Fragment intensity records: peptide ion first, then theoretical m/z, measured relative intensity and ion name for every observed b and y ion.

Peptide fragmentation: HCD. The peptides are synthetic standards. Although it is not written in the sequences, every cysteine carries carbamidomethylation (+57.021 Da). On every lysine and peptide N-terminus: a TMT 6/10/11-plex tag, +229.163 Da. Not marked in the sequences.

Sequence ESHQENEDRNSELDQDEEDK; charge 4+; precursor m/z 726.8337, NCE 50
246.15 2 y2++
292.16 15 b3++
356.18 22 b4++
359.21 68 b1
376.28 100 y1
420.71 8 b5++
446.24 89 b2
452.21 2 b9+++
477.73 5 b6++
491.30 57 y2
542.25 4 b7++
583.30 62 b3
599.76 4 b8++
620.35 31 y3
677.81 4 b9++
711.36 12 b4
734.83 3 b10++
749.39 14 y4
778.35 2 b11++
820.36 5 y18+++
840.40 7 b5
842.87 5 b12++
864.41 7 y5
954.45 4 b6
956.93 3 b14++
992.47 1 y6
1083.49 3 b7
1198.52 9 b8

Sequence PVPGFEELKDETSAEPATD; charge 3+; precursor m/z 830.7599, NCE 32
235.09 18 y2
306.13 1 y3
403.18 42 y4
426.29 18 b2
523.34 1 b3
532.22 2 y5
727.43 2 b5
728.43 13 b9++
785.95 12 b10++
850.47 9 b11++
856.48 3 b6
900.99 9 b12++
944.51 11 b13++
980.03 22 b14++
985.52 3 b7
1044.55 100 b15++
1093.08 3 b16++
1128.59 7 b17++

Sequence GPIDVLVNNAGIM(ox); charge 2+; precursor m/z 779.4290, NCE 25
166.05 100 y1
279.14 37 y2
336.16 58 y3
407.20 33 y4
521.24 36 y5
612.36 86 b4
711.42 45 b5
824.51 75 b6
923.58 92 b7
1151.66 27 b9
1222.70 63 b10
1279.72 60 b11

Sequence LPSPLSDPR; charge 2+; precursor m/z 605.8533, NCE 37
175.12 18 y1
272.17 100 y2
343.25 27 b1
440.31 1 b2
527.34 9 b3
684.37 2 y6
737.48 2 b5
771.40 1 y7
824.51 3 b6
868.45 24 y8
939.53 34 b7

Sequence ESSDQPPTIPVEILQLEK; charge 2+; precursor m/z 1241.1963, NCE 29
359.21 10 b1
376.28 22 y1
446.24 5 b2
505.32 13 y2
533.28 5 b3
618.40 13 y3
648.30 97 b4
746.46 12 y4
776.36 100 b5
853.52 24 y13++
859.55 12 y5
873.42 17 b6
970.47 1 b7
972.63 9 y6
1071.52 15 b8
1101.67 7 y7
1184.60 57 b9
1200.74 2 y8
1297.79 87 y9
1380.72 4 b11
1410.88 7 y10
1509.76 4 b12
1511.92 3 y11
1608.98 14 y12
1622.85 3 b13
1706.03 44 y13
1735.93 3 b14
1834.09 13 y14
1863.99 2 b15
1949.12 1 y15
1977.07 2 b16

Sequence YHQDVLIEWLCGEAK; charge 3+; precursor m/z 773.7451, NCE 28
376.28 19 y1
387.19 6 b4++
397.21 11 y5++
436.73 28 b5++
447.31 24 y2
453.75 5 y6++
493.27 48 b6++
546.79 7 y7++
549.81 25 b7++
576.36 10 y3
614.33 100 b8++
633.38 46 y4
707.37 54 b9++
763.91 22 b10++
793.41 79 y5
843.93 7 b11++
872.45 7 b5
906.49 20 y6
936.96 7 b13++
972.48 3 b14++
985.53 9 b6
1092.57 7 y7
1098.61 8 b7
1221.61 5 y8
1227.66 10 b8

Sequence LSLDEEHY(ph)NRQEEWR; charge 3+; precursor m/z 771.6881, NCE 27
175.12 30 y1
343.25 15 b1
361.20 100 y2
490.24 13 y3
509.25 13 y7++
527.27 6 b7++
630.76 8 y8++
658.40 46 b4
699.29 49 y9++
763.81 22 y10++
783.86 8 b10++
828.33 63 y11++
912.41 19 b12++
916.48 22 b6
976.93 70 b13++
985.91 10 y14++
1069.97 12 b14++

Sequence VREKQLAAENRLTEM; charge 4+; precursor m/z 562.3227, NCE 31
150.06 58 y1
243.17 12 b2++
307.69 8 b3++
324.55 12 b4+++
367.24 38 b5+++
404.93 21 b6+++
428.61 46 b7+++
452.29 42 b8+++
486.32 29 b4++
495.30 100 b9+++
533.32 21 b10+++
585.35 42 b11+++
623.05 25 b12+++
656.73 38 b13+++
699.74 71 b14+++
763.38 33 y6
892.42 17 y7
963.46 21 y8
1034.49 17 y9

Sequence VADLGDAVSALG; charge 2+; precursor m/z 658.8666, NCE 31
189.12 19 y2
329.24 1 b1
347.19 3 y4
400.28 4 b2
515.30 17 b3
628.39 15 b4
685.41 10 b5
800.44 78 b6
871.47 100 b7
970.54 21 b8
1057.57 7 b9
1128.61 14 b10

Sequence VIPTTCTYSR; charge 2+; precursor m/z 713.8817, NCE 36
175.12 17 y1
262.15 1 y2
329.24 85 b1
425.21 3 y3
442.32 57 b2
493.22 2 y8++
526.26 4 y4
640.42 7 b4
741.47 6 b5
787.34 2 y6
888.39 5 y7
901.50 6 b6
985.44 100 y8
1002.55 9 b7
1098.52 41 y9
1165.61 2 b8

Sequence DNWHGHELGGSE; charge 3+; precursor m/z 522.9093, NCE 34
148.06 58 y1
235.09 26 y2
292.11 2 y3
345.20 9 b1
349.14 1 y4
391.69 5 b4++
420.20 9 b5++
459.24 10 b2
462.22 1 y5
488.73 52 b6++
553.25 100 b7++
609.80 23 b8++
638.31 23 b9++
645.32 10 b3
666.82 30 b10++
710.33 6 b11++
782.38 13 b4
839.40 13 b5